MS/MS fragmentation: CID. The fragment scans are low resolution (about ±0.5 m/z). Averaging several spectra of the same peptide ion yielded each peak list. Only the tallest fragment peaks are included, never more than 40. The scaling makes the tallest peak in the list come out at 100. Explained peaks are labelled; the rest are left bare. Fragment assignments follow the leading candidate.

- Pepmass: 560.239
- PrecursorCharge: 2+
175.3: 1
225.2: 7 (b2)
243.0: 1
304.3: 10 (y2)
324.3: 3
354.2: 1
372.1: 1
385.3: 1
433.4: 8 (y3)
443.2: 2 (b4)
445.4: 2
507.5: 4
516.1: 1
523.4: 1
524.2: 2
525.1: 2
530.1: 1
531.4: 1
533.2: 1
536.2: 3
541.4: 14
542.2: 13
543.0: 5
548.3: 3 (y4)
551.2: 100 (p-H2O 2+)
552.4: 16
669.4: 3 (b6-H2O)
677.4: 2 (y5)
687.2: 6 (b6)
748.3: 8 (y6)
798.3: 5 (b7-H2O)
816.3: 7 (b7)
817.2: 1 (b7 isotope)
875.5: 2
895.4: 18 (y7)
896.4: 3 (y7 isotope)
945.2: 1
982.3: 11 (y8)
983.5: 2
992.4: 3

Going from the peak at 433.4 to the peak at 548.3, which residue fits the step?
Gap of 114.9 observed, consistent with residue mass 115.0 for aspartate (D).

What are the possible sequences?
HSFAEDEER (99%)

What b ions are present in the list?
b2, b4, b6 and b7.

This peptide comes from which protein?
Amidophosphoribosyltransferase (ade4, P41390), residues 505 to 513.